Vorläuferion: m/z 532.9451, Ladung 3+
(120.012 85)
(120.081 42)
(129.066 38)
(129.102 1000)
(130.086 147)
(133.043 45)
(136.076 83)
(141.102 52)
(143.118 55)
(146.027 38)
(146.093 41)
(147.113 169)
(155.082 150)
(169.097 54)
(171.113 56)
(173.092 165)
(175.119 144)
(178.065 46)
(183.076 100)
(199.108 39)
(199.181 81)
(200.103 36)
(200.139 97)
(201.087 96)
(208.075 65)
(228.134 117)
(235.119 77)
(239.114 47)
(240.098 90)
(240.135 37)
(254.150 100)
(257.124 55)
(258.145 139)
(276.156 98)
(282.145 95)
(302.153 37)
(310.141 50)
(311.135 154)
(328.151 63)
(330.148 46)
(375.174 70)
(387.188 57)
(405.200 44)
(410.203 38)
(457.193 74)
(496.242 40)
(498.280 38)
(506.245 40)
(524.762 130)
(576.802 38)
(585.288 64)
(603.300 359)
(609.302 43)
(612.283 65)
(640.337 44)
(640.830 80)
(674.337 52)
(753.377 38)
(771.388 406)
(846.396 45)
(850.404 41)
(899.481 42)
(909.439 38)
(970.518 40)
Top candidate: EAVQQAAKPAPTEEK
Match probability: 0.99
Not ruled out: none close
Mods: none; Calculated mass: 1595.8155 Da; Error: -1.3 ppm; Matched intensity: 70%; Bonds covered: 10 of 14; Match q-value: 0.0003; Protein match: Pathogen-specific surface antigen, putative (TDE_1511, Q73MJ7); Position in protein: 25-39; Species: Treponema denticola; Measured neutral mass: 1595.813 Da; Stretches of unproven order: E1-A2, V3-A6
Peak labels: 129.102 is y1-H2O, 130.086 is y1-NH3, 141.102 is internal PA-CO, 143.118 is internal AV-CO, 147.113 is y1, 169.097 is internal PA, 171.113 is internal AV, 173.092 is a2, 183.076 is b2-H2O, 199.108 is internal PT, 200.103 is internal QA, 200.139 is internal AK, 201.087 is b2, 228.134 is internal VQ, 257.124 is internal QQ, 258.145 is y2-H2O, 276.156 is y2, 282.145 is b3-H2O, 302.153 is y5^2+, 310.141 is internal PTE-H2O, 328.151 is internal PTE, 387.188 is y3-H2O, 405.200 is y3, 410.203 is b4-H2O, 457.193 is internal PTEE, 496.242 is internal PAPTE, 506.245 is y4, 576.802 is y11-NH3^2+, 585.288 is y5-H2O, 603.300 is y5, 609.302 is b6-H2O, 640.337 is y12-H2O^2+, 640.830 is y12-NH3^2+, 674.337 is y6, 753.377 is y7-H2O, 771.388 is y7, 899.481 is y8, 970.518 is y9

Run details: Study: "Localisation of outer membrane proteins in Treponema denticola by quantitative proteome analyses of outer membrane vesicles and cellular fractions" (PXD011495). The origin of the sample is Treponema denticola ATCC 35405. Sample conditions: strain: ATCC 35405. Proteins were subjected to digestion with trypsin. Instrument: Q Exactive; fragmentation: HCD.